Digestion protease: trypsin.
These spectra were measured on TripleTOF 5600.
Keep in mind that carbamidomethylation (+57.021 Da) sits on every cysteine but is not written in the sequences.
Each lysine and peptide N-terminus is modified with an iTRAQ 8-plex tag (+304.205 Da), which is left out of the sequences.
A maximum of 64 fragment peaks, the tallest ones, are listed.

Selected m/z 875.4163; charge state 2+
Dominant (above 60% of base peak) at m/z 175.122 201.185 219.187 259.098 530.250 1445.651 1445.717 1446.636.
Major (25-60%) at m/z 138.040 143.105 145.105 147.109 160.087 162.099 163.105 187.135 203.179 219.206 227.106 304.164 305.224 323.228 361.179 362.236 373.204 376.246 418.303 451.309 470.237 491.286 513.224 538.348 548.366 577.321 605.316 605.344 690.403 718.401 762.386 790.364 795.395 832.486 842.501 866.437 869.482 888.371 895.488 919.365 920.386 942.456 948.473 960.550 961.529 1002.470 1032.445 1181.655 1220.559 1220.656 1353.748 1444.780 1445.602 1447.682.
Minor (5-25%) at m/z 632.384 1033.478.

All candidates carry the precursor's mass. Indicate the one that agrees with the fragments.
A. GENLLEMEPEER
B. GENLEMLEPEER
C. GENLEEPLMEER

The answer is A. For the b and y ions, the match counts are 12 for A, 9 for B and 7 for C.

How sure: near certain, 99%
Fragment matches: [(175.122, "y1"), (304.164, "y2"), (362.236, "b1"), (491.286, "b2"), (513.224, "y4-NH3"), (530.250, "y4"), (577.321, "a3"), (605.316, "b3"), (690.403, "a4"), (718.401, "b4"), (790.364, "y6"), (866.437, "parent-H2O++"), (919.365, "y7"), (960.550, "b6"), (1032.445, "y8"), (1220.656, "b8")]